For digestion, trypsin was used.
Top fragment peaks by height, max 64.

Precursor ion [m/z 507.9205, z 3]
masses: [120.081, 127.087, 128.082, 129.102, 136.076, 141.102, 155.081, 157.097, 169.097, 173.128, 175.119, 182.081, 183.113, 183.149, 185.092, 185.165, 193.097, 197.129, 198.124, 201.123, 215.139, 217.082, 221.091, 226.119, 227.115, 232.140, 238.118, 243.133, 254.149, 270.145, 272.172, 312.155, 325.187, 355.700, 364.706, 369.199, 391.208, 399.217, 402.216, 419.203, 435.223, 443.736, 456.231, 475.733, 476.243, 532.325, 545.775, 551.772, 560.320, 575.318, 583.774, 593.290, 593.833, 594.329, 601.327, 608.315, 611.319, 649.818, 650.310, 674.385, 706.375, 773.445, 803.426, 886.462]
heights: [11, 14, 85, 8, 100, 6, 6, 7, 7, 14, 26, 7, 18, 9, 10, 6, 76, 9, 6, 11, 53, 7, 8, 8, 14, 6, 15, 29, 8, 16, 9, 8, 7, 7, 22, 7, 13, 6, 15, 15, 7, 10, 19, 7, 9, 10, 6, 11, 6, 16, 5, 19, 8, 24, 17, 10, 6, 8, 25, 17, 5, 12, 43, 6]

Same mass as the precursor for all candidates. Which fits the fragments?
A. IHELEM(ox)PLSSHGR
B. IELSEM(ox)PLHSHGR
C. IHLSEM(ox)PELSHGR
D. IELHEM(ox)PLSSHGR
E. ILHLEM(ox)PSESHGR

B
b and y ions matched to peaks: 4 for A, 11 for B, 4 for C, 6 for D and 4 for E.

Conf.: 99%
Explained peaks:
  215.139 a2
  803.426 y7
  243.133 b2
  175.119 y1
  593.290 y5
  456.231 y4
  402.216 y7++
  551.772 y10-CH4SO++
  443.736 y8-CH4SO++
  369.199 y3
  475.733 y8++
  232.140 y2
  886.462 y8-CH4SO
  706.375 y6
  583.774 y10++